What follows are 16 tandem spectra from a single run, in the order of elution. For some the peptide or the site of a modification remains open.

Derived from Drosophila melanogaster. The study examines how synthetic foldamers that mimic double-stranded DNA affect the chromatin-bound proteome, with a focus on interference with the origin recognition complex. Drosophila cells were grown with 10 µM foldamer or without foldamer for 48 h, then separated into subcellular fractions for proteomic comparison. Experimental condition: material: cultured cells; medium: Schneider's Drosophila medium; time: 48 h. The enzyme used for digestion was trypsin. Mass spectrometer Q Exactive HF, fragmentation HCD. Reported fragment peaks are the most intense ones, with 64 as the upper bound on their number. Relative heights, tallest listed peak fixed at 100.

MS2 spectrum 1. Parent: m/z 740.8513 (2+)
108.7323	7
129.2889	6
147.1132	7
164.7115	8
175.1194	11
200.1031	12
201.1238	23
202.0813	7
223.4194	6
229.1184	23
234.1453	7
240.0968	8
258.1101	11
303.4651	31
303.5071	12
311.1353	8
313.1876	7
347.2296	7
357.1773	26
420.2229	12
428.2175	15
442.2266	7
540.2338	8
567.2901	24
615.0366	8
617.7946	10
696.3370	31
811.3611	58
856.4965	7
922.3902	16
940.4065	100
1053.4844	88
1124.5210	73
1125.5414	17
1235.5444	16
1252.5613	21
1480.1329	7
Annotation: 175.12 [y1], 420.22 [y4], 567.29 [y5], 696.34 [y6], 811.36 [y7], 940.41 [y8], 1053.48 [y9], 1124.52 [y10], 1252.56 [y11], 229.12 [b2], 357.18 [b3], 428.22 [b4], 922.39 [y8-H2O], 1235.54 [y11-NH3], 617.79 [y11-H2O++], 201.12 [a2], 200.10 [QA internal], 240.10 [EQ-H2O internal], 258.11 [EQ internal], 313.19 [QAL internal]
Best candidate: VEQALEDQ(+0.98)FTSGR
ID confidence: almost certain, 99%
Calculated monoisotopic mass: 1479.6842 Da
Backbone bonds with an ion: 9 of 12
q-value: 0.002
Species: Drosophila melanogaster

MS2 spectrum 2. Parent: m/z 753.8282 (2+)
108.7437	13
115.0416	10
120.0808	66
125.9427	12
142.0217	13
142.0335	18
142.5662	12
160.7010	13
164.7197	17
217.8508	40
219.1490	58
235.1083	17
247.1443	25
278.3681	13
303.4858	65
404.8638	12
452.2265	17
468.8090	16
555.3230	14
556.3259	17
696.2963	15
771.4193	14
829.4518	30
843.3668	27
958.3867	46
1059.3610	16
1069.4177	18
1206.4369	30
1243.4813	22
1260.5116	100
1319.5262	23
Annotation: 452.23 [y3], 696.30 [y5], 843.37 [y6], 958.39 [y7], 1260.51 [y10], 247.14 [b2], 1069.42 [y8-NH3], 1243.48 [y10-NH3], 219.15 [a2], 235.11 [FS internal], 120.08 [Imm-F]
Best candidate: VFSSQDFEDSW(+3.99)R
ID confidence: about even, 40%

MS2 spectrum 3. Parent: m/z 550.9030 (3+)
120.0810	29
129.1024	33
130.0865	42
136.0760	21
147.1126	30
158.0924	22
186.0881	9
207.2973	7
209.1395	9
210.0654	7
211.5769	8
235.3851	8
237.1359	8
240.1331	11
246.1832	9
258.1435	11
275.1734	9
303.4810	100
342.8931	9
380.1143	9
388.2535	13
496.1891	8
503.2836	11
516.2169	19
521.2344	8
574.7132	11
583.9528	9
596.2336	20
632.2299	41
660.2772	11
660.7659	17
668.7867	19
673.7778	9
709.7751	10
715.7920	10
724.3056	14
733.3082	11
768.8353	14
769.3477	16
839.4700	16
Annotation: 147.11 [y1], 275.17 [y2], 388.25 [y3], 503.28 [y4], 668.79 [y10++], 733.31 [y11++], 768.84 [y12++], 186.09 [b2], 129.10 [y1-H2O], 130.09 [y1-NH3], 258.14 [y2-NH3], 660.28 [y10-NH3++], 724.31 [y11-H2O++], 158.09 [a2], 120.08 [Imm-F], 136.08 [Imm-Y]
Best candidate: NAEYDQFLEDIQK + a calcium ion in place of two protons (+37.947 Da) (site open)
ID confidence: highly likely, 90%
Species: Drosophila melanogaster

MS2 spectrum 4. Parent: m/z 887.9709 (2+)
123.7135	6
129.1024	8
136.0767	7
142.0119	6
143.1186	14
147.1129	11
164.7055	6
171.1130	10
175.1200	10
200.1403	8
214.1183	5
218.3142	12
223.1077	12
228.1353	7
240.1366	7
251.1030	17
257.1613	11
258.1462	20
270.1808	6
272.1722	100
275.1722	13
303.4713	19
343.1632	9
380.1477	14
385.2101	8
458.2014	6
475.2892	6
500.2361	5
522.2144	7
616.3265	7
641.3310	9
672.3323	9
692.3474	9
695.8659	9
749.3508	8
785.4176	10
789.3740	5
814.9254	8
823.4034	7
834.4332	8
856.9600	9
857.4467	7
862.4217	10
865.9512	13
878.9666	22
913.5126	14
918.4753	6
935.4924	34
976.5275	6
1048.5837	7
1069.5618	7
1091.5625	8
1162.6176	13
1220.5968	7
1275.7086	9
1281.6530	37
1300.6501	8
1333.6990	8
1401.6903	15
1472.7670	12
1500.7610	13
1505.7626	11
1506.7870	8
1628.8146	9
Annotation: no assignments
Best candidate: unassigned

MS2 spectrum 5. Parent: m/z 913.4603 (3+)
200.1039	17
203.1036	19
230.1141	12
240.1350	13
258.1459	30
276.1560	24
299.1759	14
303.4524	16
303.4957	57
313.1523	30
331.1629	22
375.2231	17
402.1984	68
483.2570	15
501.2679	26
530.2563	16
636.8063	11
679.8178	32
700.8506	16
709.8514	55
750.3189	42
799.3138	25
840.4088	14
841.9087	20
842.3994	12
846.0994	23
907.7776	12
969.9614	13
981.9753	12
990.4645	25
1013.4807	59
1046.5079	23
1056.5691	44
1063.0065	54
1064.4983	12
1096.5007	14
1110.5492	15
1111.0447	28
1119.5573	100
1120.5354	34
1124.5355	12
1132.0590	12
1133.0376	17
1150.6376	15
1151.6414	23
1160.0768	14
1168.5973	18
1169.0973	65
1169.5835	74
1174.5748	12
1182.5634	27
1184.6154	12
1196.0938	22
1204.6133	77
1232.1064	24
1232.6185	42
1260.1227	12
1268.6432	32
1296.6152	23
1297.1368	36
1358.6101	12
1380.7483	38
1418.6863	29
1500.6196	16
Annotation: 276.16 [y2], 375.22 [y3], 1056.57 [y10], 1184.62 [y11], 1380.75 [y13], 969.96 [y17++], 1013.48 [y18++], 1063.01 [y19++], 1119.56 [y20++], 1169.10 [y21++], 1204.61 [y22++], 1268.64 [y23++], 846.10 [y23+++], 203.10 [b2], 331.16 [b3], 402.20 [b4], 501.27 [b5], 1358.61 [b12], 258.15 [y2-H2O], 1110.55 [y20-H2O++], 1111.04 [y20-NH3++], 1160.08 [y21-H2O++], 1196.09 [y22-NH3++], 1260.12 [y23-NH3++], 313.15 [b3-H2O], 483.26 [b5-H2O], 907.78 [precursor-NH3+++], 200.10 [QA internal], 230.11 [TQ internal]
Best candidate: TTQAVIVSIYEDPVQPQQAASVVEK, carrying a potassium ion in place of a proton (+37.956 Da) at an undetermined site
ID confidence: highly likely, 90%
Species: Drosophila melanogaster

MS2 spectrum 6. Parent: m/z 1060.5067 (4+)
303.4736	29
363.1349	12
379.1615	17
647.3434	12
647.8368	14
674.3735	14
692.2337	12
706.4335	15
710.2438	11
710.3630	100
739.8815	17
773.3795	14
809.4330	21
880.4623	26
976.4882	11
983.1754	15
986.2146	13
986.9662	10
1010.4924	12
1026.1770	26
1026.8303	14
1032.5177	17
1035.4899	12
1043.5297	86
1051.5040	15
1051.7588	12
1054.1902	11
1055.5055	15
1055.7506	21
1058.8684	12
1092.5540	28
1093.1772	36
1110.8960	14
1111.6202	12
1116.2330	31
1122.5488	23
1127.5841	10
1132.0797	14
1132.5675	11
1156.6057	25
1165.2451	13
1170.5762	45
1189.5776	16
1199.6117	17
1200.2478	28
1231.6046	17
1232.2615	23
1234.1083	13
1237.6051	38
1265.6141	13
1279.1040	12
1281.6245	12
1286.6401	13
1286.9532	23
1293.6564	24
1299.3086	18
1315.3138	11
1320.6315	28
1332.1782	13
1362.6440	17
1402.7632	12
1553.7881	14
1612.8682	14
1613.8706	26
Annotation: 710.36 [y7], 809.43 [y8], 880.46 [y9], 1043.53 [y10], 1156.61 [y11], 1293.66 [y12], 647.34 [y12++], 739.88 [y14++], 1132.08 [y21++], 1189.58 [y22++], 1058.87 [y29+++], 1092.55 [y30+++], 1116.23 [y31+++], 1170.58 [y32+++], 1199.61 [y33+++], 1237.61 [y34+++], 1286.64 [y35+++], 379.16 [b3], 1265.61 [b34+++], 710.24 [b6-NH3], 1055.51 [precursor-NH3++++], 363.13 [NTM(+15.99) internal], 1055.75 [precursor-NH3++++ M+1]
Best candidate: YNTM(+15.99)NSYATVEERPSVDSLLNELDNAHIYAVPNGSAHK picked at isotope +3
ID confidence: more likely than not, 70%
Alternative assignments: YNTM(+15.99)NSYATVEERPSVDSLLN(+0.98)ELDNAHIYAVPNGSAHK picked at isotope +2 (less likely, 15%)

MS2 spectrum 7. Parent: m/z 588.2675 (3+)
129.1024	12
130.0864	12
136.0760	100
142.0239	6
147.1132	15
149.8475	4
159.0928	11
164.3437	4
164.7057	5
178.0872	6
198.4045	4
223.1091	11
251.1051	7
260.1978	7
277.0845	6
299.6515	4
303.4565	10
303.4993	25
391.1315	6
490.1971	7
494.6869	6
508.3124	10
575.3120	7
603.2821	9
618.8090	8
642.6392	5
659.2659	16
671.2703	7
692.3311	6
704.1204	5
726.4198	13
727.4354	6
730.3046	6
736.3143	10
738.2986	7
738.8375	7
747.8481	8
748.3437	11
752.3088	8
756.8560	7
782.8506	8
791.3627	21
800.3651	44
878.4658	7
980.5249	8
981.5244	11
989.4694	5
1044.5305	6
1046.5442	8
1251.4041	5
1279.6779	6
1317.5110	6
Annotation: 147.11 [y1], 260.20 [y2], 575.31 [y4], 692.33 [y11++], 756.86 [y12++], 800.37 [y13++], 251.11 [b2], 1317.51 [b11], 129.10 [y1-H2O], 130.09 [y1-NH3], 747.85 [y12-H2O++], 748.34 [y12-NH3++], 791.36 [y13-H2O++], 223.11 [a2], 136.08 [Imm-Y], 159.09 [Imm-W]
Best candidate: YSEELAQESLEWIK with a calcium ion in place of two protons (+37.947 Da) (unlocalised)
ID confidence: highly likely, 90%
Species: Drosophila melanogaster

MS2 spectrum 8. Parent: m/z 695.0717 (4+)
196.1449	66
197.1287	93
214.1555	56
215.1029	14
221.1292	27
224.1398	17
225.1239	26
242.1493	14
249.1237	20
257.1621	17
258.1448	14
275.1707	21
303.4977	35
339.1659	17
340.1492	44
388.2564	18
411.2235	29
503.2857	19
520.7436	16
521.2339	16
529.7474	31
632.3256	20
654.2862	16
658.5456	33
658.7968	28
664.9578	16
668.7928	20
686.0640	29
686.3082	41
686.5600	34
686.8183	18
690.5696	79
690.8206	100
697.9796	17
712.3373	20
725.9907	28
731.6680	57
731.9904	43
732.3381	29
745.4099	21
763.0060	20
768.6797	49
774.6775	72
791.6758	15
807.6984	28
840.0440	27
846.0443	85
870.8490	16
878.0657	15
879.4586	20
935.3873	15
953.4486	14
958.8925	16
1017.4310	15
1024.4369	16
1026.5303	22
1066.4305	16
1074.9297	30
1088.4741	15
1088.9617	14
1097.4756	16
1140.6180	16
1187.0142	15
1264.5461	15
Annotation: 275.17 [y2], 388.26 [y3], 503.29 [y4], 632.33 [y5], 745.41 [y6], 668.79 [y10++], 664.96 [y16+++], 697.98 [y17+++], 731.67 [y18+++], 774.68 [y19+++], 807.70 [y20+++], 846.04 [y21+++], 242.15 [b2], 257.16 [y2-H2O], 258.14 [y2-NH3], 1088.47 [y18-NH3++], 224.14 [b2-H2O], 225.12 [b2-NH3], 339.17 [b3-H2O], 340.15 [b3-NH3], 953.45 [b9-H2O], 712.34 [b13-H2O++], 870.85 [b15-NH3++], 1187.01 [b20-NH3++], 214.16 [a2], 690.57 [precursor-H2O++++], 690.82 [precursor-NH3++++], 215.10 [DV internal]
Best candidate: QIDVETVADRNAEYDQFLEDIQK with a calcium ion in place of two protons (+37.947 Da) (unlocalised)
ID confidence: highly likely, 90%
Species: Drosophila melanogaster

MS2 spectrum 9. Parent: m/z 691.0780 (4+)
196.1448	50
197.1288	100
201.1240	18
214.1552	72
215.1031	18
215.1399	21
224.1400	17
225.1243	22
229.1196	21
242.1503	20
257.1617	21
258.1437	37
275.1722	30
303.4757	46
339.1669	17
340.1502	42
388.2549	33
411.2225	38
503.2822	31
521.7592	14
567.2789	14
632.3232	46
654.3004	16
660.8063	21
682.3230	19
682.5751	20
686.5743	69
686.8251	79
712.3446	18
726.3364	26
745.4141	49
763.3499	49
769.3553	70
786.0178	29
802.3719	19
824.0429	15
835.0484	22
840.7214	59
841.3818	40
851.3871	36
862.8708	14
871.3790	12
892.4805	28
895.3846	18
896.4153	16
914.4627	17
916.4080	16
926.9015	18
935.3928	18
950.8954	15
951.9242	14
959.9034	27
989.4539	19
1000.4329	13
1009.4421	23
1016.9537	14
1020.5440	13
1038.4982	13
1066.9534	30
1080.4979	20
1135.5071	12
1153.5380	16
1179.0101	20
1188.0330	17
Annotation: 275.17 [y2], 388.25 [y3], 503.28 [y4], 632.32 [y5], 745.41 [y6], 892.48 [y7], 1020.54 [y8], 660.81 [y10++], 1038.50 [y17++], 726.34 [y18+++], 1153.54 [y19++], 769.36 [y19+++], 802.37 [y20+++], 840.72 [y21+++], 242.15 [b2], 871.38 [b15++], 257.16 [y2-H2O], 258.14 [y2-NH3], 1080.50 [y18-NH3++], 224.14 [b2-H2O], 225.12 [b2-NH3], 339.17 [b3-H2O], 340.15 [b3-NH3], 567.28 [b5-H2O], 712.34 [b13-H2O++], 862.87 [b15-NH3++], 926.90 [b16-NH3++], 1000.43 [b17-NH3++], 1179.01 [b20-NH3++], 214.16 [a2], 686.57 [precursor-H2O++++], 686.83 [precursor-NH3++++], 201.12 [TV internal], 215.10 [DV internal], 229.12 [ID internal]
Best candidate: QIDVETVADRNAEYDQFLEDIQK, carrying a sodium ion in place of a proton (+21.982 Da) at an undetermined site
ID confidence: highly likely, 90%
Species: Drosophila melanogaster

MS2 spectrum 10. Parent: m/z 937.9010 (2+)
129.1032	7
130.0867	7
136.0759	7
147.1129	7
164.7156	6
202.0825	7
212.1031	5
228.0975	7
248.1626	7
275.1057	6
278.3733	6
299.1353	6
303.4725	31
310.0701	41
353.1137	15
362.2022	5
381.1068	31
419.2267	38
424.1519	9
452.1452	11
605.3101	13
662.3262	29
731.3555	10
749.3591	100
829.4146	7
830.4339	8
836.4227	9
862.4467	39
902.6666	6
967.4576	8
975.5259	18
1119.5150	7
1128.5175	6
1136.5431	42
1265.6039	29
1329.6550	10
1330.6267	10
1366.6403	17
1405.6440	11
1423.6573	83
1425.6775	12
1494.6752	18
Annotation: 147.11 [y1], 248.16 [y2], 362.20 [y3], 419.23 [y4], 605.31 [y5], 662.33 [y6], 749.36 [y7], 862.45 [y8], 975.53 [y9], 1136.54 [y10], 1265.60 [y11], 1366.64 [y12], 1423.66 [y13], 1494.68 [y14], 310.07 [b3], 381.11 [b4], 452.15 [b5], 129.10 [y1-H2O], 130.09 [y1-NH3], 731.36 [y7-H2O], 1119.52 [y10-NH3], 1405.64 [y13-H2O], 353.11 [a4], 424.15 [a5], 275.11 [C[+58.0055]L internal]
Best candidate: SC[+47.9847]AAAGTEC[+58.0055]LISGWGNTK
ID confidence: about even, 40%

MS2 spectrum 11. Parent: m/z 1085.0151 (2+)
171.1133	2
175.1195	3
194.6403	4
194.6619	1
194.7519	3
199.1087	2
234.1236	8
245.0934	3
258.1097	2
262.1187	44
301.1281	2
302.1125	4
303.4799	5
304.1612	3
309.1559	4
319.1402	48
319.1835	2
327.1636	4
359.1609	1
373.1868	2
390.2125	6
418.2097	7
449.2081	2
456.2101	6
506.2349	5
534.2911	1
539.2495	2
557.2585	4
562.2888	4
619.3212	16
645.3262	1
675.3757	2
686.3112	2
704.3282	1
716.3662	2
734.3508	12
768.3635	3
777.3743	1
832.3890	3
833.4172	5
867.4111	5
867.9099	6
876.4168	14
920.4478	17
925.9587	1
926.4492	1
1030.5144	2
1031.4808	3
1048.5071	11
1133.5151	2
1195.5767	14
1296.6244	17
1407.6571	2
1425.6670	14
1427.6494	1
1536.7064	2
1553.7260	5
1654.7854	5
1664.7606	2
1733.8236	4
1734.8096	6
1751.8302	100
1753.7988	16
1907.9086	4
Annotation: 175.12 [y1], 304.16 [y2], 506.23 [y3], 619.32 [y4], 734.35 [y5], 833.42 [y6], 920.45 [y7], 1048.51 [y8], 1195.58 [y9], 1296.62 [y10], 1425.67 [y11], 1553.73 [y12], 777.37 [y12++], 1654.79 [y13], 1751.83 [y14], 876.42 [y14++], 925.96 [y15++], 1907.91 [y16], 262.12 [b2], 319.14 [b3], 418.21 [b4], 1031.48 [y8-NH3], 1407.66 [y11-H2O], 704.33 [y11-H2O++], 1536.71 [y12-NH3], 768.36 [y12-H2O++], 1733.82 [y14-H2O], 1734.81 [y14-NH3], 867.41 [y14-H2O++], 867.91 [y14-NH3++], 245.09 [b2-NH3], 301.13 [b3-H2O], 302.11 [b3-NH3], 234.12 [a2], 390.21 [a4], 171.11 [PT-CO internal], 199.11 [PT internal], 258.11 [QE internal], 456.21 [PTQE internal], 557.26 [PTQET internal]
Best candidate: NFGVPTQETFQSVDLW(+15.99)ER
ID confidence: highly likely, 90%
Calculated monoisotopic mass: 2168.0174 Da
Backbone bonds with an ion: 16 of 17
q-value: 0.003
Species: Drosophila melanogaster

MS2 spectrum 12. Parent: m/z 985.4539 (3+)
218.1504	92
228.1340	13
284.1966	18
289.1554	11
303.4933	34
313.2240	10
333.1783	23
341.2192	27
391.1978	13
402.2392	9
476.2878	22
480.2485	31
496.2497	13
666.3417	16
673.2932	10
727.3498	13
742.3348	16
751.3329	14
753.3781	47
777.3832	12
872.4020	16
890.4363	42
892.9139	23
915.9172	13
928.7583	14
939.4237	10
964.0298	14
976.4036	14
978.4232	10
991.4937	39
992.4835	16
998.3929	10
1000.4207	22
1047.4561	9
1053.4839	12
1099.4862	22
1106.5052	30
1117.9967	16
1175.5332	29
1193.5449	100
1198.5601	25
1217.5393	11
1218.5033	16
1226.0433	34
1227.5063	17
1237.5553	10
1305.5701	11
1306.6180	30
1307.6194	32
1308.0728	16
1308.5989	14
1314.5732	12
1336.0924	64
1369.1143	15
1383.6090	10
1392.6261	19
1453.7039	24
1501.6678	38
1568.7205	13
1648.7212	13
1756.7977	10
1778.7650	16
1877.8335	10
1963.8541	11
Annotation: 218.15 [y2], 333.18 [y3], 480.25 [y4], 666.34 [y6], 753.38 [y7], 890.44 [y8], 991.49 [y9], 496.25 [y9++], 1106.51 [y10], 1193.54 [y11], 1306.62 [y12], 1453.70 [y13], 727.35 [y13++], 1568.72 [y14], 1756.80 [y16], 1053.48 [y19++], 1118.00 [y20++], 1175.53 [y21++], 1226.04 [y22++], 1336.09 [y24++], 1392.63 [y25++], 928.76 [y25+++], 284.20 [b3], 341.22 [b4], 1000.42 [b9], 1099.49 [b10], 1198.56 [b11], 1501.67 [b14], 1648.72 [b15], 1963.85 [b18], 1369.11 [b25++], 1217.54 [y22-NH3++], 1383.61 [y25-H2O++], 313.22 [a4], 1307.62 [y12 M+1]
Best candidate: GILGYTDEEVVSTDFLSDTHSSVFDAK with a sodium ion in place of a proton (+21.982 Da); the site is not settled
ID confidence: highly likely, 90%
Species: Drosophila melanogaster

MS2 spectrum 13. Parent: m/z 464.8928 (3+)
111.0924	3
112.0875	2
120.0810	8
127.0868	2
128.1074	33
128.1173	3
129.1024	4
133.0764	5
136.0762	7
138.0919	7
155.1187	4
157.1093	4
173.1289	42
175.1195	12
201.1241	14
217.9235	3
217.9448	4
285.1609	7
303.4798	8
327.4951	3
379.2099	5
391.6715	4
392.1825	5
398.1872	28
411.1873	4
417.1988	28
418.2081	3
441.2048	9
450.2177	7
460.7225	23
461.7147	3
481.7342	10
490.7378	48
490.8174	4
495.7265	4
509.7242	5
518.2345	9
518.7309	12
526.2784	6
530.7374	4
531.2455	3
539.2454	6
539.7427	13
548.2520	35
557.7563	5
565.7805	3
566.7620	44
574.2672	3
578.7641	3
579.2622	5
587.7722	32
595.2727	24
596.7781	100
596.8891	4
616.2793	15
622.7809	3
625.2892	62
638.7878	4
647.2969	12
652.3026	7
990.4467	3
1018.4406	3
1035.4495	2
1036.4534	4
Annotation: no assignments
Best candidate: unidentified

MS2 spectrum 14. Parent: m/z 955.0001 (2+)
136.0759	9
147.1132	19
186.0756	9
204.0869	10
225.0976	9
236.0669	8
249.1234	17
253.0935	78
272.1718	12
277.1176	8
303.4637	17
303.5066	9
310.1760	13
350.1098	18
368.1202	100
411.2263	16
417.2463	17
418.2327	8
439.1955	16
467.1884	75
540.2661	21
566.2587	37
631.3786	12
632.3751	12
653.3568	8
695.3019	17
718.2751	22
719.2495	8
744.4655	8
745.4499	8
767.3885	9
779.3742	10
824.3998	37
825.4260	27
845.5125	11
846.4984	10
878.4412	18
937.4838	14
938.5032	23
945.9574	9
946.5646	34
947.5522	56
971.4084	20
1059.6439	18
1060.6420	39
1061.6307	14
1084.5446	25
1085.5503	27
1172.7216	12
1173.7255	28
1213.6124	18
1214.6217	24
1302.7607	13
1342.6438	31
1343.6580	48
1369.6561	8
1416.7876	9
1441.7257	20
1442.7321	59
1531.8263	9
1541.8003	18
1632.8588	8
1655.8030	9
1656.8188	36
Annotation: 147.11 [y1], 418.23 [y4], 632.38 [y6], 745.45 [y7], 846.50 [y8], 947.55 [y9], 1060.64 [y10], 1173.73 [y11], 1302.76 [y12], 1416.79 [y13], 1531.83 [y14], 1632.86 [y15], 277.12 [b2], 718.28 [b6-H2O], 719.25 [b6-NH3], 249.12 [a2]
Best candidate: EFTDNELITTLTIGN(+0.98)VK
ID confidence: about even, 50%

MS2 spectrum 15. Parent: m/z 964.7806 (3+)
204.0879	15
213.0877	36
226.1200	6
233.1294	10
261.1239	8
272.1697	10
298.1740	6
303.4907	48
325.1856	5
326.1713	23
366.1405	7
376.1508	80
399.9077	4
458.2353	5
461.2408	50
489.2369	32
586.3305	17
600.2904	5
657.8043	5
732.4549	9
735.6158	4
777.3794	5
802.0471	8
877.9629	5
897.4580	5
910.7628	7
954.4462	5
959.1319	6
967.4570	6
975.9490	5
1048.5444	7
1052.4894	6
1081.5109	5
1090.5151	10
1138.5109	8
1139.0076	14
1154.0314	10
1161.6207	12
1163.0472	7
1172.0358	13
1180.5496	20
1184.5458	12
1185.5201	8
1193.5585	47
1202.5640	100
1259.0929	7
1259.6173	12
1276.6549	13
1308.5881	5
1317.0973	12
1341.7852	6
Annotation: 586.33 [y5], 1048.54 [y9], 1161.62 [y10], 1276.65 [y11], 975.95 [y17++], 1154.03 [y21++], 1202.56 [y22++], 1259.09 [y23++], 261.12 [b2], 376.15 [b3], 489.24 [b4], 1259.62 [y11-NH3], 1193.56 [y22-H2O++], 233.13 [a2], 461.24 [a4], 213.09 [PD internal], 226.12 [PGA internal], 325.19 [PGAV internal], 326.17 [PDI internal]
Best candidate: YPDIPGAVEYGITSDDLFSLDREPGK + a calcium ion in place of two protons (+37.947 Da) (site open)
ID confidence: about even, 40%

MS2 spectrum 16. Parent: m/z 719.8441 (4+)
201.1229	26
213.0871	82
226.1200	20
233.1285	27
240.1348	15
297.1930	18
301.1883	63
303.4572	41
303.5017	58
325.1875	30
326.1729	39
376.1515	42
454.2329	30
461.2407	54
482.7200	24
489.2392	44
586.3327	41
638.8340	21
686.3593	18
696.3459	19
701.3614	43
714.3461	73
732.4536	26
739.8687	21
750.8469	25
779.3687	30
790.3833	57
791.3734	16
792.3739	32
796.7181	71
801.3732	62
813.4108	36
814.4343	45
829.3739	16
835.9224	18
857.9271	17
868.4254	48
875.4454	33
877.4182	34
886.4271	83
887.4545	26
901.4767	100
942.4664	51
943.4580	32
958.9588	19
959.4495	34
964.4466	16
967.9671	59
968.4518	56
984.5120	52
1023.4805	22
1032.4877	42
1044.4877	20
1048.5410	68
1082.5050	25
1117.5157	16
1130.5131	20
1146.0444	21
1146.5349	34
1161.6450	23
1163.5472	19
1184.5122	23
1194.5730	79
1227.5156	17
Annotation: 301.19 [y3], 586.33 [y5], 701.36 [y6], 814.43 [y7], 901.48 [y8], 1048.54 [y9], 1161.65 [y10], 638.83 [y11++], 750.85 [y13++], 801.37 [y14++], 857.93 [y15++], 886.43 [y16++], 967.97 [y17++], 1032.49 [y18++], 1117.52 [y20++], 1146.04 [y21++], 1194.57 [y22++], 796.72 [y22+++], 376.15 [b3], 489.24 [b4], 714.35 [b7], 813.41 [b8], 942.47 [b9], 792.37 [y14-H2O++], 877.42 [y16-H2O++], 958.96 [y17-H2O++], 959.45 [y17-NH3++], 1023.48 [y18-H2O++], 696.35 [b7-H2O], 233.13 [a2], 461.24 [a4], 201.12 [SL internal], 213.09 [PD internal], 226.12 [PGA internal], 325.19 [PGAV internal], 326.17 [PDI internal], 454.23 [PGAVE internal]
Best candidate: YPDIPGAVEYGITSDDLFSLDREPGK plus a sodium ion in place of a proton (+21.982 Da), site not determined
ID confidence: highly likely, 90%
Species: Drosophila melanogaster